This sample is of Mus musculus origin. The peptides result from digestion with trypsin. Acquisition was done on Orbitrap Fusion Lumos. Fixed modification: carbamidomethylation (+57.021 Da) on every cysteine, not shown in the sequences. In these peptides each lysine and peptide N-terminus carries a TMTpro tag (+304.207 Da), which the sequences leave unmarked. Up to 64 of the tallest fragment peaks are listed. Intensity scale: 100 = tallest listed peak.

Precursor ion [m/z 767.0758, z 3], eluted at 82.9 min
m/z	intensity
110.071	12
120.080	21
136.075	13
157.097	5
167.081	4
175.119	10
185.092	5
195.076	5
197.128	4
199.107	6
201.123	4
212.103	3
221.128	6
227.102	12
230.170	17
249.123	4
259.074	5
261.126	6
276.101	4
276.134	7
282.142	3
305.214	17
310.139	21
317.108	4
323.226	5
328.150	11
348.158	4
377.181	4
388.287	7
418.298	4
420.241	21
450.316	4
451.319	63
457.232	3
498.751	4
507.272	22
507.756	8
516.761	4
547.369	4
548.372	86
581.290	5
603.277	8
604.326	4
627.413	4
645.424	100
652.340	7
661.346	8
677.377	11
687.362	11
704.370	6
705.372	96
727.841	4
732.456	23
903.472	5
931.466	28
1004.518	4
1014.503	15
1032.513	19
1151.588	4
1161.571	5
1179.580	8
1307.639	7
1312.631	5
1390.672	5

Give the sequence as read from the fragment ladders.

For precursor m/z 767.0758 and charge 3+: neutral mass 2298.206 Da.

y series, reading in from the C-terminus, initial value water plus a proton (19.018):
y1 451.319: +432.301 = K(+304.21)
y2 548.372: +97.053 = P
y3 645.424: +97.052 = P
y4 732.456: +87.032 = S
The gap from the last y ion to the whole peptide (MH+) is 1566.76, which corresponds to a gap that this step does not resolve

The b ladder begins at 1.007 (a proton) and is read from the N-terminus:
b1 420.241: +419.234 = D with the terminal +304.21
b2 507.272: +87.031 = S
b3 604.326: +97.054 = P
b4 705.372: +101.046 = T
b6 931.466: +226.094 = a gap, perhaps E + P
b7 1032.513: +101.047 = T
b8 1179.580: +147.067 = F
b9 1307.639: +128.059 = Q

Given the precursor mass, the b ion at 1307.639 and the y ion at 732.456 break bonds that are 260.13 apart: a gap, perhaps L/I + M(+15.99), or P + Y

Result: DSPT[gap 226.094]TFQ[gap 260.13]SPPK, incomplete where a mass is shown.

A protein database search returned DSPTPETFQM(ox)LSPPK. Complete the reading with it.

226.094: PE, 226.095 by calculation
260.13: M(ox)L, 260.119 by calculation
Its calculated mass is 2298.206 Da, and the precursor gives 2298.206.

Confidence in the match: 99%
Fragment matches:
y(1)	451.32
y(2)	548.37
y(3)	645.42
y(4)	732.46
b(1)	420.24
b(2)	507.27
b(3)	604.33
b(4)	705.37
b(6)	931.47
b(7)	1032.51
b(8)	1179.58
b(9)	1307.64
y(3)-18	627.41
b(4)-18	687.36
b(7)-18	1014.50
b(8)-18	1161.57
b(10)-64	1390.67
a(4)	677.38
a(6)	903.47
a(7)	1004.52
a(8)	1151.59
int. SP-28	157.10
int. SP-18	167.08
int. SP	185.09
int. PT	199.11
int. LS	201.12
int. TF-28	221.13
int. PE	227.10
int. TF	249.12
int. M(ox)L	261.13
int. QM(ox)	276.10
int. FQ	276.13
int. SPP	282.14
int. TPE-18	310.14
int. TPE	328.15
int. M(ox)LS	348.16
int. TFQ	377.18
int. PETFQ	603.28
F immonium	120.08
tag ion	305.21